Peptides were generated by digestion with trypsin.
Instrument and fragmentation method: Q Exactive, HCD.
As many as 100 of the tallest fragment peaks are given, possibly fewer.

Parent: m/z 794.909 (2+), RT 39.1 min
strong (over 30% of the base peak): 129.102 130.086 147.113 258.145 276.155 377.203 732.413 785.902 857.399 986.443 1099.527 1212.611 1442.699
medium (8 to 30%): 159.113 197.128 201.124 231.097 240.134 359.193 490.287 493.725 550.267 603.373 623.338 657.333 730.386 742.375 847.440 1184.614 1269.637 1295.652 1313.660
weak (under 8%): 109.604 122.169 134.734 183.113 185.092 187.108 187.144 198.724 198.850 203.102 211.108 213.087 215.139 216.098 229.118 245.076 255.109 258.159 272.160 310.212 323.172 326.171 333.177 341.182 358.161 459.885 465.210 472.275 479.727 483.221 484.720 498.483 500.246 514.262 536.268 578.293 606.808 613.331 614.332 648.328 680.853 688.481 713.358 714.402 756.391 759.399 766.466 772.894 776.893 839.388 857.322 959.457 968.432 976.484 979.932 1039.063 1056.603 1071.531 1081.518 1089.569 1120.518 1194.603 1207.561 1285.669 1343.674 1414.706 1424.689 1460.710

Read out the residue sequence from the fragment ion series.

The precursor's neutral mass is 1587.803 Da, given m/z 794.909 and charge 2+.

In the y series, reading runs from the C-terminus and begins at water plus a proton (19.018):
y1 147.113: +128.095 = K
y2 276.155: +129.042 = E
y3 377.203: +101.048 = T
y4 490.287: +113.084 = L/I
y5 603.373: +113.086 = L/I
y6 732.413: +129.040 = E
y7 847.440: +115.027 = D
y8 976.484: +129.044 = E
y9 1089.569: +113.085 = L/I
Step from the last y ion to MH+: 499.24 = a stretch of undetermined residues

b series, N-terminal end first, starting from the mass of a proton (1.007):
b2 229.118: +228.111 = a gap (could be D + L/I, or E + V, or M + P, in either order)
b4 500.246: +271.128 = a gap (could be D + R, in either order)
b5 613.331: +113.085 = L/I
b6 742.375: +129.044 = E
b7 857.399: +115.024 = D
b8 986.443: +129.044 = E
b9 1099.527: +113.084 = L/I
b10 1212.611: +113.084 = L/I
b11 1313.660: +101.049 = T
b12 1442.699: +129.039 = E
MH+ less water exceeds the last b ion by 128.10, corresponding to K

Combined: <228.111><271.128>LEDELLTEK. These steps give only the mass of each gap. I and L are not distinguished.

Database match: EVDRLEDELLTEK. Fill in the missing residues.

The gap of 228.111 is EV, calculated 228.111.
The gap of 271.128 is DR, calculated 271.128.
Peptide mass: 1587.799 Da (calculated).

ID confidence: 0.99
Annotation: 129.10 is y1-H2O, 130.09 is y1-NH3, 147.11 is y1, 187.14 is int. LT-CO, 197.13 is int. LT-H2O, 201.12 is a2, 203.10 is int. TE-CO, 211.11 is b2-H2O, 213.09 is int. TE-H2O, 215.14 is int. LT, 229.12 is b2, 231.10 is int. TE, 245.08 is int. ED, 258.15 is y2-H2O, 276.16 is y2, 358.16 is int. LED, 359.19 is y3-H2O, 377.20 is y3, 472.28 is y4-H2O, 483.22 is b4-NH3, 484.72 is b8-H2O++, 490.29 is y4, 493.73 is b8++, 500.25 is b4, 514.26 is int. DRLE, 550.27 is b9++, 603.37 is y5, 606.81 is b10++, 613.33 is b5, 614.33 is y10-H2O++, 623.34 is y10++, 648.33 is b11-H2O++, 657.33 is b11++, 680.85 is y11++, 714.40 is y6-H2O, 730.39 is y12++, 732.41 is y6, 742.38 is b6, 785.90 is p-H2O++, 839.39 is b7-H2O, 847.44 is y7, 857.40 is b7, 959.46 is y8-NH3, 968.43 is b8-H2O, 976.48 is y8, 986.44 is b8, 1071.53 is a9, 1081.52 is b9-H2O, 1089.57 is y9, 1099.53 is b9, 1184.61 is a10, 1194.60 is b10-H2O, 1212.61 is b10, 1285.67 is a11, 1295.65 is b11-H2O, 1313.66 is b11, 1343.67 is y11-NH3, 1414.71 is a12, 1424.69 is b12-H2O, 1442.70 is b12